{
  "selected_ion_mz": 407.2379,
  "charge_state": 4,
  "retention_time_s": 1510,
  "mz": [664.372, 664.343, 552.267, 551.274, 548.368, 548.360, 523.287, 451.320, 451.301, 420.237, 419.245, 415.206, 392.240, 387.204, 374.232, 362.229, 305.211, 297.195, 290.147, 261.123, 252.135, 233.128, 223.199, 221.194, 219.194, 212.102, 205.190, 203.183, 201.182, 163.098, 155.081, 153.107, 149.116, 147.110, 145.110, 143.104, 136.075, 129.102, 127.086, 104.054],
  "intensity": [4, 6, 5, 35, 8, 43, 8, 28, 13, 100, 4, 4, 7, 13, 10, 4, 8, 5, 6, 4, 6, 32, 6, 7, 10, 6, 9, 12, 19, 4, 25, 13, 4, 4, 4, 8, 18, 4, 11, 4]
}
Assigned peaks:
  420.237 b(1)
  551.274 b(2)
  233.128 internal PY-CO
  451.320 y(1)
  155.081 internal PG
  136.075 imm. Y
  127.086 internal PG-CO
  548.368 y(2)
  523.287 a(2)
  305.211 tag ion
  392.240 a(1)
  252.135 internal PGP
  261.123 internal PY
  664.372 b(3)
  104.054 imm. M
Peptide candidates:
- (itraq8)-DMLPGPYPK(itraq8): 90%
Molecular formula: C61[13C]14H120N16[15N]2O19S | Mass error: +7.2 ppm | Backbone bonds with an ion: 5 of 8 | Neutral mass: 1624.922 Da | Stretches of unproven order: P4-Y7

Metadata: organism=Felis catus. Recorded for this sample: time: 7 days post-infection. The peptides come from proteins digested with trypsin. Note that the instrument was TripleTOF 5600.